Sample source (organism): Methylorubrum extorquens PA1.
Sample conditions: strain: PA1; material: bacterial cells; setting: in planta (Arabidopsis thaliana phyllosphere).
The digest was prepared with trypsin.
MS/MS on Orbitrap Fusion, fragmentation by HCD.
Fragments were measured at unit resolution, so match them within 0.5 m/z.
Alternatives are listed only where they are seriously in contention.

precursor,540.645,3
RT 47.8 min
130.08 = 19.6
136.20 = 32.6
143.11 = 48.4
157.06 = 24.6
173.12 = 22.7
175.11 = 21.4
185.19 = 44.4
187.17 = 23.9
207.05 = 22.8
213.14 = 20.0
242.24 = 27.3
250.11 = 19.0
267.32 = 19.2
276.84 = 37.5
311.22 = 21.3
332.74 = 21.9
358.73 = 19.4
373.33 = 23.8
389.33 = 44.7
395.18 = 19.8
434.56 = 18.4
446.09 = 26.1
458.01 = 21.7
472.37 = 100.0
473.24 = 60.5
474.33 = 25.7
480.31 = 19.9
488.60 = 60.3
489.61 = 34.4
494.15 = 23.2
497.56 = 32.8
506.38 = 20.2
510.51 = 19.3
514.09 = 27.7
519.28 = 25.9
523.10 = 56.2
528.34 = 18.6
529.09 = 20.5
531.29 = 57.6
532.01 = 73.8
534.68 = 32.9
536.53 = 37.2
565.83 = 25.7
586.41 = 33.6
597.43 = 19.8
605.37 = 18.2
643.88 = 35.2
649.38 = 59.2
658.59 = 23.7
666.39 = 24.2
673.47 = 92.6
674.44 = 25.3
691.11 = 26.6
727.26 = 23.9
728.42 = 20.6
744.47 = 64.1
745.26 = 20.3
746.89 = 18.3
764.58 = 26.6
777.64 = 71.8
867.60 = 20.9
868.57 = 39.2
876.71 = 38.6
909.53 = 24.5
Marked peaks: 175.11 (y1 +R) | 472.37 (y4 +PSL) | 586.41 (y5 +N) | 673.47 (y6 +S) | 744.47 (y7 +A) | 536.53 (b5) | 649.38 (b6 +L) | 777.64 (b7 +Q) | 389.33 (b7 2+) | 876.71 (b8 +V) | 674.44 (y6 13C)
First choice: LLHTALQVASNPSLR
Probability: 0.99
Modified residues: none; Source protein: Oxidoreductase (TK0001_5602, A0A2N9AY07); Residues: 360-374; Neutral mass: 1618.913 Da; Residues the ladder does not order: L1-A5, P12-L14